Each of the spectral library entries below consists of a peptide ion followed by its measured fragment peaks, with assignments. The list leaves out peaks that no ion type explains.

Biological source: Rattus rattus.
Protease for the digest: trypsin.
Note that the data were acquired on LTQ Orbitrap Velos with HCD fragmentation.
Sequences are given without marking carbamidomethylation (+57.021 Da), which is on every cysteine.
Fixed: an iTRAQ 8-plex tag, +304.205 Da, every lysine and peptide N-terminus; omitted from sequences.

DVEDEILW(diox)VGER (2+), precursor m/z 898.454
[
m/z=102.055, abundance=4, id=Imm-E;
m/z=112.087, abundance=5, id=Imm-R-NH3;
m/z=157.097, abundance=3, id=int(VG);
m/z=158.092, abundance=16, id=y1-NH3;
m/z=159.076, abundance=4, id=int(GE-CO);
m/z=175.119, abundance=43, id=y1;
m/z=187.071, abundance=6, id=int(GE);
m/z=227.066, abundance=5, id=int(ED-H2O);
m/z=229.118, abundance=3, id=int(VE);
m/z=243.134, abundance=4, id=int(EI);
m/z=245.077, abundance=14, id=int(ED);
m/z=287.135, abundance=3, id=y2-NH3;
m/z=290.150, abundance=6, id=int(W(diox)V-CO);
m/z=304.163, abundance=4, id=y2;
m/z=318.145, abundance=4, id=int(W(diox)V);
m/z=332.160, abundance=13, id=int(LW(diox));
m/z=344.156, abundance=13, id=y3-NH3;
m/z=356.108, abundance=5, id=int(EDE-H2O);
m/z=358.166, abundance=5, id=int(DEI);
m/z=361.183, abundance=9, id=y3;
m/z=374.119, abundance=10, id=int(EDE);
m/z=420.236, abundance=100, id=b1;
m/z=443.225, abundance=5, id=y4-NH3;
m/z=445.243, abundance=5, id=int(ILW(diox));
m/z=460.251, abundance=10, id=y4;
m/z=473.187, abundance=4, id=int(VEDE);
m/z=487.204, abundance=3, id=int(EDEI);
m/z=491.310, abundance=6, id=a2;
m/z=519.305, abundance=10, id=b2;
m/z=648.348, abundance=8, id=b3;
m/z=661.294, abundance=50, id=y5-NH3;
m/z=678.321, abundance=3, id=y5;
m/z=763.374, abundance=20, id=b4;
m/z=791.404, abundance=5, id=y6;
m/z=864.423, abundance=4, id=a5;
m/z=892.416, abundance=18, id=b5;
m/z=904.488, abundance=5, id=y7;
m/z=1005.502, abundance=4, id=b6;
m/z=1033.532, abundance=9, id=y8
]
ID confidence: 90%